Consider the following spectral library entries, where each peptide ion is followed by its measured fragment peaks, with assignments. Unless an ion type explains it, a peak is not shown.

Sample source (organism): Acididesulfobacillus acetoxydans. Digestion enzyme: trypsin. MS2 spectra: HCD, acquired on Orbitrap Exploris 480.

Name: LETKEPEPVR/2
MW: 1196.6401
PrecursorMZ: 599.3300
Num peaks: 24
175.1201 8 y1
212.1404 5 TK-H2O internal
215.1402 14 a2
230.1513 21 TK internal
243.1351 20 b2
341.1833 4 ETK-H2O internal
344.1832 5 b3
359.1956 10 ETK internal
371.2412 11 y3
427.7401 7 y7^2
469.2581 5 y8-H2O^2
472.2805 4 b4
478.2671 21 y8^2
482.2726 3 y4-H2O
533.7813 8 y9-H2O^2
542.7826 5 y9^2
583.3148 8 b5-H2O
590.3261 16 parent-H2O^2
597.3387 100 y5
601.3205 18 b5
708.3692 4 y6-H2O
726.3826 40 y6
854.4789 16 y7
955.5278 25 y8
P(correct): 99%

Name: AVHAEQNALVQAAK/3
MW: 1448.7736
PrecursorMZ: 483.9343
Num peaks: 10
110.0722 26 H immonium
129.1029 100 y1-H2O
147.1142 36 y1
289.1890 30 y3
417.2488 35 y4
508.2548 23 b5
516.3171 93 y5
629.4025 72 y6
636.3167 27 b6
821.3948 34 b8
P(correct): 99%

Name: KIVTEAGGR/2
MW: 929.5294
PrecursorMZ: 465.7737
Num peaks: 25
101.1078 6 a1
175.1203 2 y1
185.1656 2 IV-CO internal
213.1626 1 IV internal
214.1927 3 a2
224.1769 4 b2-H2O
225.1603 3 b2-NH3
242.1878 6 b2
289.1644 2 y3
313.2625 3 a3
323.2462 3 b3-H2O
324.2306 1 b3-NH3
341.2549 4 b3
343.1756 1 y4-NH3
360.2009 9 y4
456.7685 3 parent-H2O^2
457.2626 10 parent-NH3^2
471.2378 1 y5-H2O
489.2437 10 y5
573.2706 2 y6-NH3
590.2919 43 y6
671.3489 2 y7-H2O
672.3389 1 y7-NH3
689.3608 100 y7
802.4459 40 y8
P(correct): 99%